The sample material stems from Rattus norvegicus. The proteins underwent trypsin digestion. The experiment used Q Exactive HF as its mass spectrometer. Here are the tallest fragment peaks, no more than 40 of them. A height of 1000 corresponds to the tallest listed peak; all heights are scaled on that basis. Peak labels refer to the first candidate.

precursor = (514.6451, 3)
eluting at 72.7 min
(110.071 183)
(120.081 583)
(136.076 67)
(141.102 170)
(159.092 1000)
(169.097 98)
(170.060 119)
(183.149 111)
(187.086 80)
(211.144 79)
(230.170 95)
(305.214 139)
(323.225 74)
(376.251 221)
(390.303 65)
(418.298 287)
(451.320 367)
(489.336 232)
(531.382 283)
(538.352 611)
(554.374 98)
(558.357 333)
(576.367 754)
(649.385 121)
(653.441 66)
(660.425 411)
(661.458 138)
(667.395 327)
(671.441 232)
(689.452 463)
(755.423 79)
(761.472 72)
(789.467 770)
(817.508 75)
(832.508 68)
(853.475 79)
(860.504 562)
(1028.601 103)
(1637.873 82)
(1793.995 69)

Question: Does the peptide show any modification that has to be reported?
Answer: Yes, as follows: a TMTpro tag on the N-terminus and a TMTpro tag on K8.

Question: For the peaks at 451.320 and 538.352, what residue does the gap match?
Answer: Observed 87.032, residue mass 87.032, matched to serine (S).

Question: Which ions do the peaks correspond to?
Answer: immonium W 159.092 | intact tag 305.214 | b1 376.251 | y1 451.320 | b2 489.336 | y2 538.352 | b3-H2O 558.357 | b3 576.367 | y3-H2O 649.385 | a4 661.458 | y3 667.395 | b4-H2O 671.441 | b4 689.452 | y4 853.475

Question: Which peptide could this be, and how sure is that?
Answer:
  (tmtpro)-AISIWESK(tmtpro)	0.99

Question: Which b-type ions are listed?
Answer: b1, b2, b3 and b4.